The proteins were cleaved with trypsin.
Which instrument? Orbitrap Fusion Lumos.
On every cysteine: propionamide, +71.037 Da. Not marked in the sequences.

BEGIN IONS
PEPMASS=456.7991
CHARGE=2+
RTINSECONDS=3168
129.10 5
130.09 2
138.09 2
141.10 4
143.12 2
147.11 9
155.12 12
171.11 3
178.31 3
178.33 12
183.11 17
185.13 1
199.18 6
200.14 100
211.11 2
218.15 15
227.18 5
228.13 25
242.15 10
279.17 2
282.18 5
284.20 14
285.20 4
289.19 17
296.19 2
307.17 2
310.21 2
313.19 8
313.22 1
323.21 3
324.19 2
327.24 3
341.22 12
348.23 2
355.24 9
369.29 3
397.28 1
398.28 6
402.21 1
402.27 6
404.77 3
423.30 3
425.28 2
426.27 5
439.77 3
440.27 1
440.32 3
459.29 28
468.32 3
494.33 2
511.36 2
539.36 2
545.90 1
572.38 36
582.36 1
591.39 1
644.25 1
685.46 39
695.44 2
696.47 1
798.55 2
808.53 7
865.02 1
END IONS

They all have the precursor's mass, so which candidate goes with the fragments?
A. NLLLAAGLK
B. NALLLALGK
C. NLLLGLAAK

C

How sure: 99%
What each peak is: y(1)-H2O at 129.10, y(1)-NH3 at 130.09, int(LG-CO) at 143.12, y(1) at 147.11, int(LG) at 171.11, int(LA) at 185.13, int(LL-CO) at 199.18, a(2) at 200.14, b(2)-NH3 at 211.11, y(2) at 218.15, int(LL) at 227.18, b(2) at 228.13, int(GLA) at 242.15, int(LLG) at 284.20, y(3) at 289.19, int(GLAA) at 313.19, a(3) at 313.22, b(3)-H2O at 323.21, b(3)-NH3 at 324.19, b(3) at 341.22, int(LGLA) at 355.24, int(LLLG) at 397.28, y(4) at 402.27, y(5) at 459.29, y(6) at 572.38, y(7) at 685.46, b(7) at 695.44, y(8) at 798.55